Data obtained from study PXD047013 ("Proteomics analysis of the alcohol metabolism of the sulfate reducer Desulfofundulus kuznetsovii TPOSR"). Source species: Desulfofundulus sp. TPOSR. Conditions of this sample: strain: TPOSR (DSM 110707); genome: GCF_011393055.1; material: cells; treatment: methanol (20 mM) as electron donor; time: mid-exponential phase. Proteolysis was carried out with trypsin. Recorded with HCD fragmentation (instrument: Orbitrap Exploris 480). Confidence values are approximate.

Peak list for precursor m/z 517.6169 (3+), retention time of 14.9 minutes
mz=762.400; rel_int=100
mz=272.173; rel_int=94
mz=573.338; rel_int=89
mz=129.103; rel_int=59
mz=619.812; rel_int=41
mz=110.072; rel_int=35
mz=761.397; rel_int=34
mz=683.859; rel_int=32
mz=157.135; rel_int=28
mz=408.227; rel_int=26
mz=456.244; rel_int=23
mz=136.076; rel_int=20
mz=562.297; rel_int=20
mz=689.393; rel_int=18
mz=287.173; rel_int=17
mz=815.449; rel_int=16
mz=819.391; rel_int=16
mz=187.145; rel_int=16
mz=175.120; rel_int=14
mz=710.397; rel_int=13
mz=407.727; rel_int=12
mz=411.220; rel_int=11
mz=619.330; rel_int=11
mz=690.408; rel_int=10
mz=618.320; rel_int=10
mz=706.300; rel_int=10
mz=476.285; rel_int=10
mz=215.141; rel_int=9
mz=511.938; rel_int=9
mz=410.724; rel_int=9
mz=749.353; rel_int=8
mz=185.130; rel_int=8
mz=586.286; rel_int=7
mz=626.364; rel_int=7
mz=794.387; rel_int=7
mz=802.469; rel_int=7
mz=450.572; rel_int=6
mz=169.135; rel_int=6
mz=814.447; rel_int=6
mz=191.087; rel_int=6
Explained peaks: 175.120 y1 +R; 476.285 y4 +SIT; 573.338 y5 +P; 287.173 y5^2; 710.397 y6 +H; 562.297 y10^2; 619.812 y11^2 +D; 683.859 y12^2 +K; 456.244 y12^3; 185.130 b2 +AL; 410.724 y7-H2O^2; 157.135 a2; 511.938 parent-NH3^3; 110.072 imm. H
Best match: ALKDGLDQHPSITR
Assignment confidence: 99%
Modifications: none; Formula: C66H111N21O22; Theoretical neutral mass: 1549.8213 Da; Precursor mass error: +4.9 ppm; Explained intensity: 39%; Bonds covered: 7 of 13; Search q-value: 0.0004; Neutral mass: 1549.829 Da